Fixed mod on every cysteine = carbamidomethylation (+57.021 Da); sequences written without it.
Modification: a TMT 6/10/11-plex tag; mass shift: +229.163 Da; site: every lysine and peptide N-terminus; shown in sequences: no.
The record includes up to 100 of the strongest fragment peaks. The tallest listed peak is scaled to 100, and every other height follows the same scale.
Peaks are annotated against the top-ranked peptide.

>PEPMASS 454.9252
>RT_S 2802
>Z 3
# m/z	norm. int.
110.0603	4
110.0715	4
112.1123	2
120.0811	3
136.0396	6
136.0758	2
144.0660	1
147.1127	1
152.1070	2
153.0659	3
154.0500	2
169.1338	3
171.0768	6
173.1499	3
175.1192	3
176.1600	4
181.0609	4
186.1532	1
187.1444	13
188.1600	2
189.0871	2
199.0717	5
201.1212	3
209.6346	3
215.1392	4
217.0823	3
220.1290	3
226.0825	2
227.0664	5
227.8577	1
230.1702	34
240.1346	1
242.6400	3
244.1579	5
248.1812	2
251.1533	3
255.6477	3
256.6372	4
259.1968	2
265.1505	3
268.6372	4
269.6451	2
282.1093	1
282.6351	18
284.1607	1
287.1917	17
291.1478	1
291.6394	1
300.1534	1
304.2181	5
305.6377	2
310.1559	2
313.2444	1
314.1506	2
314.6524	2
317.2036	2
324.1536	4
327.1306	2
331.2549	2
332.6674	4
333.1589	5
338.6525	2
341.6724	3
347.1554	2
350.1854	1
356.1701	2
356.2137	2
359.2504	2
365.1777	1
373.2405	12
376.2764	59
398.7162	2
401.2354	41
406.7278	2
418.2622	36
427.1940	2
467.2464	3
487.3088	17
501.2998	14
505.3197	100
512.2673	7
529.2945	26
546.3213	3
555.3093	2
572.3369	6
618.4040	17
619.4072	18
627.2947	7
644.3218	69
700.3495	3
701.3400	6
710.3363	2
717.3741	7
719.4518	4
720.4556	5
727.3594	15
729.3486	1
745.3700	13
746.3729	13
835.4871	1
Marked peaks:
m/z 376.28: y1
m/z 505.32: y2
m/z 618.40: y3
m/z 719.45: y4
m/z 287.19: b1
m/z 401.24: b2
m/z 529.29: b3
m/z 644.32: b4
m/z 745.37: b5
m/z 359.25: y1-NH3
m/z 487.31: y2-H2O
m/z 244.16: y2-H2O 2+
m/z 512.27: b3-NH3
m/z 627.29: b4-NH3
m/z 727.36: b5-H2O
m/z 259.20: a1
m/z 373.24: a2
m/z 501.30: a3
m/z 717.37: a5
m/z 187.14: internal TI-CO
m/z 189.09: internal DT-CO
m/z 199.07: internal DT-H2O
m/z 215.14: internal TI
m/z 217.08: internal DT
m/z 230.17: intact tag
Suggested sequence: GNQDTIEK
Match confidence: secure
PTMs: only the fixed ones
Formula: C52[13C]8H101N13[15N]2O20
Calculated monoisotopic mass: 1361.7556 Da
Error: -1.4 ppm
Bond coverage: 7 of 7
Protein: Malate dehydrogenase, mitochondrial (Mdh2, Q9VEB1)
Protein positions: 218-225
Organism: Drosophila melanogaster
Precursor neutral mass: 1361.754 Da
Order not shown by the fragments: none

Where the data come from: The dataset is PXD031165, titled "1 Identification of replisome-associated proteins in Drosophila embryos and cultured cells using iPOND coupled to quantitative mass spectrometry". The specimen is from Drosophila melanogaster. The proteins underwent trypsin digestion. The fragmentation method was HCD.